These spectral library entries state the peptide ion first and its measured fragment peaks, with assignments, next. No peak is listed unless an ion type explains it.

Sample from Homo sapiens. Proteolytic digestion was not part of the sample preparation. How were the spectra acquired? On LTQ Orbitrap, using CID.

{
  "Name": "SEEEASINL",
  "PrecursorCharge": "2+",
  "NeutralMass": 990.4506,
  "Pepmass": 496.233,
  "mass_to_charge": [201.124,217.082,228.134,229.118,246.145,342.203,346.125,359.229,429.234,446.261,457.156,475.167,487.226,517.298,528.194,546.204,615.226,633.237,646.341,728.311,746.321,775.383,842.350,860.364],
  "rel": [30,20,48,34,220,19,27,280,25,882,19,136,193,130,87,999,39,391,33,141,215,25,37,197],
  "annotation": ["int SI","b2","y2-H2O","y2-NH3","y2","y3-NH3","b3","y3","y4-NH3","y4","b4-H2O","b4","p-H2O++","y5","b5-H2O","b5","b6-H2O","b6","y6","b7-H2O","b7","y7","b8-H2O","b8"]
}
P(correct): 99%